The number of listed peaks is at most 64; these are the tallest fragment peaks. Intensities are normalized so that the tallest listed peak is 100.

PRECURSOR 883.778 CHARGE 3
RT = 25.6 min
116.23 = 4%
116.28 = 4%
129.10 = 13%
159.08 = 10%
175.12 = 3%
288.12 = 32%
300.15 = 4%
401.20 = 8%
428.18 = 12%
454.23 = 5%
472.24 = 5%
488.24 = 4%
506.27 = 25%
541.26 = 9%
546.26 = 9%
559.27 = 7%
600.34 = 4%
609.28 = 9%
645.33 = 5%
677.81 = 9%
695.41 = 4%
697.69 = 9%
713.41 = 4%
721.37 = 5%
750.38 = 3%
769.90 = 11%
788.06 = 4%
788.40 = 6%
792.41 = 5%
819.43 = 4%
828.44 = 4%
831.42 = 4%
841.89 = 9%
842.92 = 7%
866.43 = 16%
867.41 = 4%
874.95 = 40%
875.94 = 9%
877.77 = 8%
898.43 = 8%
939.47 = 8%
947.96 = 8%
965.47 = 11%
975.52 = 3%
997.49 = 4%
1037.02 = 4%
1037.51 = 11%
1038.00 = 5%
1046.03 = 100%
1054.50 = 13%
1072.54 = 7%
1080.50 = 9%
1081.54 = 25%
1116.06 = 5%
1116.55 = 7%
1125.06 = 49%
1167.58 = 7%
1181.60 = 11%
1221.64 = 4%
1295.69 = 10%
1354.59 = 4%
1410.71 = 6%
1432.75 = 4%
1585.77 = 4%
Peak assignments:
175.12	y1 +R
506.27	y4 +SPF
965.47	y9
1080.50	y10 +D
609.28	y11 2+ +H
677.81	y12 2+ +H
841.89	y15 2+ +GRD
898.43	y16 2+ +L
947.96	y17 2+ +V
997.49	y18 2+ +V
1046.03	y19 2+ +P
1081.54	y20 2+ +A
1125.06	y21 2+ +S
1181.60	y22 2+ +L
159.08	b2 +TG
288.12	b3 +E
401.20	b4 +L
488.24	b5 +S
559.27	b6 +A
1295.69	b13
1432.75	b14 +H
842.92	b16 2+ +HD
1037.02	y19-H2O 2+
1037.51	y19-NH3 2+
1116.55	y21-NH3 2+
541.26	b6-H2O
877.77	prec-H2O 3+
300.15	internal GEL
Best candidate: TGELSAPVVLGRDHHDVSGTDSPFR
Confidence: 0.99
Modifications: none
Intensity explained: 61%
Bond coverage: 15 of 24
Protein: Urocanate hydratase (hutU, F0RD00)
Protein positions: 525-549
Protein's organism: Cellulophaga lytica
Order not fixed by the main ion series: T1-G2, G11-D13, V17-D21, S22-F24
Probably co-isolated: EVKDKIDFFVNNNGK (2+, m/z 883.96): b4 472.24, y5 546.26, b5 600.34, y6 645.33, b6 713.41, b7 828.44, y8 939.47, b8 975.52, y9 1054.50, y10 1167.58, y12 1410.71

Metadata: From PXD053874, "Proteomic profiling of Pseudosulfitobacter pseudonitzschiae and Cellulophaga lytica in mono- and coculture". The study covers Cellulophaga lytica and Pseudosulfitobacter pseudonitzschiae. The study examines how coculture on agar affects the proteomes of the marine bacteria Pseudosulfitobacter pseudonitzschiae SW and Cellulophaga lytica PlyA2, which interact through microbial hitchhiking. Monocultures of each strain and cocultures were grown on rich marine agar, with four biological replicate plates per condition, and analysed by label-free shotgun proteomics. Conditions of this sample: material: cells from agar colonies; medium: RMAR agar (1.2% agar). The protein sample was treated with trypsin for digestion. Instrument: Orbitrap Exploris 480, HCD.